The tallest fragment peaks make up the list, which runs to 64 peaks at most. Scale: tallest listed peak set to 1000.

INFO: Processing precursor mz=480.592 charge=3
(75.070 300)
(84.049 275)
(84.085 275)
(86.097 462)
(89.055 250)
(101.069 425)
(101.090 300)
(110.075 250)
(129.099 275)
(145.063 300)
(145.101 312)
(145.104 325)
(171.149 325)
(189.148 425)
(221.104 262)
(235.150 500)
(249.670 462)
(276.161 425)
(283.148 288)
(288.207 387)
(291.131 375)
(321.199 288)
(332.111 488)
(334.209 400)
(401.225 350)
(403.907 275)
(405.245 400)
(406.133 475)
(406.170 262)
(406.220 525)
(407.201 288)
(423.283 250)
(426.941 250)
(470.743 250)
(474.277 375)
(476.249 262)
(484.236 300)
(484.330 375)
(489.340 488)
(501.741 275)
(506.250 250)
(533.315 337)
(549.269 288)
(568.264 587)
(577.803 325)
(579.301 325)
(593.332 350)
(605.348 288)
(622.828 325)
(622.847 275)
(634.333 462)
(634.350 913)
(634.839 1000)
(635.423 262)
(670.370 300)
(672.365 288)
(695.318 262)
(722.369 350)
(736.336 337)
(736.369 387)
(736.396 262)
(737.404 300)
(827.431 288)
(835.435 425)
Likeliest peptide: TAIGYVVSDKMQK
Confidence: probable
Theoretical neutral mass: 1438.7490 Da; Backbone bonds with an ion: 5 of 12; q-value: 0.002; Source protein: Small ribosomal subunit protein uS17 (rpsQ, A0QSE0); Protein's organism: Mycolicibacterium smegmatis; Precursor neutral mass: 1438.754 Da; Order not fixed by the main ion series: T1-A2, G4-V6, S8-K10, M11-K13
Fragment annotation:
m/z 86.097: immonium L/I
m/z 406.220: y3
m/z 577.803: y10^2+
m/z 634.333: y11^2+
m/z 736.369: y6
m/z 835.435: y7

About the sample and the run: Source organism: Mycolicibacterium smegmatis MKD8. The sample: material: cell lysate; genotype: N-terminally truncated FtsK-HaloTag (sFtsK-HT); time: exponential phase (OD600 about 0.8); extract: HaloTag affinity pull-down, on-bead tryptic digest. For digestion, trypsin was used. Source instrument: Synapt XS.